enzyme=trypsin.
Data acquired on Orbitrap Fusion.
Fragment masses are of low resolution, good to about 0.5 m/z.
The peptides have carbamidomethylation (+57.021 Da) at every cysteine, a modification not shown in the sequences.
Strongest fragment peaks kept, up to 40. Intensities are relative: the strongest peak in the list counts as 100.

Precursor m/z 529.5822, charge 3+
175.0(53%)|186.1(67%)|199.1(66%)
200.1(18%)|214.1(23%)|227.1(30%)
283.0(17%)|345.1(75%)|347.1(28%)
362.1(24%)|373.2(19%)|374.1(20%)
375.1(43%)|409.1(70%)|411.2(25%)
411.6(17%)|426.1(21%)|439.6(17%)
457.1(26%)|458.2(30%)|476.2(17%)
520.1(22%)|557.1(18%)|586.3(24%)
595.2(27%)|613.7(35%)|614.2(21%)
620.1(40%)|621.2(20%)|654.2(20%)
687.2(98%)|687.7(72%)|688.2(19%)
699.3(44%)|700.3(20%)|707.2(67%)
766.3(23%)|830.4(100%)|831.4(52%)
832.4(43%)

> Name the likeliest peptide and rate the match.
FYDIDLLSGSEGDR
Probability: 99%

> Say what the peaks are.
y(7) 707.2 | y(1) 175.0 | y(6) 620.1 | y(4)-H2O or y(9)-H2O++ 458.2 | y(3) 347.1 | y(8)++ 411.2 | b(3) 426.1 | b(5) 654.2 | y(6) 13C 621.2 | y(4) 476.2 | a(2) 283.0

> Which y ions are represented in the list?
y1, y3, y4, y6, y7 and y8.

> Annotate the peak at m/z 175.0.
Peak at m/z 175.0, assigned y(1): the last residue (R), charge 1+.

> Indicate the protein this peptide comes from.
Large ribosomal subunit protein bL21 (rplU, Q10ZG6), residues 20 to 33.

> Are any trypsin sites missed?
No missed sites.